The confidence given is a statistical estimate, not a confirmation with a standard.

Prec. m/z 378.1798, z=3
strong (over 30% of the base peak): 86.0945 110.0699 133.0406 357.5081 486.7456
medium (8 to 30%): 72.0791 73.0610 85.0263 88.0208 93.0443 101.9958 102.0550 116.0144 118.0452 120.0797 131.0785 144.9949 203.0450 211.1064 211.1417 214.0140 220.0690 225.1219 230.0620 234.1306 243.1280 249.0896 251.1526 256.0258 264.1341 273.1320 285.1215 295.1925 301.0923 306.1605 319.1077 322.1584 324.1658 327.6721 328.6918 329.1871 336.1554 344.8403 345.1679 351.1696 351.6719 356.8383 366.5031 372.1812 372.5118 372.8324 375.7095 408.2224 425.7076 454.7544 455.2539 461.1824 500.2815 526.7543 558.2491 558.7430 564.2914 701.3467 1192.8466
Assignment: C[+57.0215]SALHLEM[+15.9949]R
Probability correct: 0.95
PTMs: carbamidomethylation on C1 and oxidation on M8
Molecular formula: C45H77N15O15S2
Explained intensity: 33%
Bonds covered: 5 of 8
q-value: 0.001
Protein's organism: Haloferax mediterranei
Precursor neutral mass: 1131.518 Da
Specificity: one end was not made by the enzyme
Peak identities:
110.0699: imm. H
486.7456: y8²⁺
133.0406: a1
86.0945: imm. L/I
372.5118: precursor-NH3³⁺
301.0923: b3-H2O
319.1077: b3
102.0550: imm. E
351.1696: y5²⁺
372.1812: precursor-H2O³⁺
701.3467: y5
322.1584: y2
230.0620: b2-H2O
454.7544: y8-CH4SO²⁺
564.2914: y4

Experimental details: Sampled organism(s): Haloferax mediterranei ATCC 33500. Sample conditions: strain: R-4 (ATCC 33500); material: membrane fraction (detergent micelles); genotype: wild type; treatment: anaerobic with 50 mM nitrate (denitrifying); time: 6 days anaerobic incubation; medium: 20% salt water with 0.5% yeast extract; extract: Triton X-100 solubilised membrane proteins; method: reversed-phase peptide LC, positive ESI QTOF, Auto MS/MS. Protease for the digest: trypsin. For these spectra the fragmentation method was CID.